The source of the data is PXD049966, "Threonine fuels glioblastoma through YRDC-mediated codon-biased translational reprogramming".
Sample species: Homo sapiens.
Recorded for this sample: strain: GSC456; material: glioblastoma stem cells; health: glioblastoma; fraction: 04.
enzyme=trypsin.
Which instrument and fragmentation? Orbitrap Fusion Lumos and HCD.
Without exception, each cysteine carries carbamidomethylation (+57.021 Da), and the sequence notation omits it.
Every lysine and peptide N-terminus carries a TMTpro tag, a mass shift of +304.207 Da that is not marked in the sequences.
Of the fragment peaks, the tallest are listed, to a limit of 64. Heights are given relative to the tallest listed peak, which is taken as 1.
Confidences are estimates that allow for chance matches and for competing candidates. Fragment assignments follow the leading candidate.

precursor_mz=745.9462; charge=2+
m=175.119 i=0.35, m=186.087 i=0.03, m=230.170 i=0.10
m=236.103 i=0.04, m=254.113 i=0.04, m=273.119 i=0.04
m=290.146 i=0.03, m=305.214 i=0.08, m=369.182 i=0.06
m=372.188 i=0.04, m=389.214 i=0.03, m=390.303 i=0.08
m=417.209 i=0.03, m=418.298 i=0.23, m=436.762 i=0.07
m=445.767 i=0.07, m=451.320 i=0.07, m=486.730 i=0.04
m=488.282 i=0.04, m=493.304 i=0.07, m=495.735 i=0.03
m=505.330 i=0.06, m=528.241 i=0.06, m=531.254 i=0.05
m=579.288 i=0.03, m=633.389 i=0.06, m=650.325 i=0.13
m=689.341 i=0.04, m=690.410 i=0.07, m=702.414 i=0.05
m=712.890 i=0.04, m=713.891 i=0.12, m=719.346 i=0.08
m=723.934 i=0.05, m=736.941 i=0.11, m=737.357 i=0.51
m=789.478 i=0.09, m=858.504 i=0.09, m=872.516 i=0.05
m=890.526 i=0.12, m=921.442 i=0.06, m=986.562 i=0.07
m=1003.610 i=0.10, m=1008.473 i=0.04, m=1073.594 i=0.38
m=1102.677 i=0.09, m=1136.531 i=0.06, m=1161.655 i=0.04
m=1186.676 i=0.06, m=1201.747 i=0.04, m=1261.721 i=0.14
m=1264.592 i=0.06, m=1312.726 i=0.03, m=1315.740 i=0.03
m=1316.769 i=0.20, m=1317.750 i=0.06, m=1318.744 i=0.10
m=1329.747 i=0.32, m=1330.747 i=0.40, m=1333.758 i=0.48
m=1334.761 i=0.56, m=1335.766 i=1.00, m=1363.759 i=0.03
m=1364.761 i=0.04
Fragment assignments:
175.119 → y1
290.146 → y2
389.214 → y3
488.282 → y4
702.414 → y6
858.504 → y8
986.562 → y9
1073.594 → y10
418.298 → b1
505.330 → b2
633.389 → b3
690.410 → b4
789.478 → b5
890.526 → b6
1003.610 → b7
1102.677 → b8
1201.747 → b9
1316.769 → b10
273.119 → y2-17
372.188 → y3-17
872.516 → b6-18
390.303 → a1
736.941 → precursor-18^2
305.214 → whole tag
Likeliest peptide: LSQGVTLVVDR (confidence 99%)
Modified residues: only the fixed ones; Chemical formula: C59[13C]7H116N16[15N]2O20; Theoretical neutral mass: 1489.8789 Da; Error: -0.7 ppm; Bond coverage: 10 of 10; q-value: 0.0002; Measured neutral mass: 1489.878 Da; Order not fixed by the main ion series: none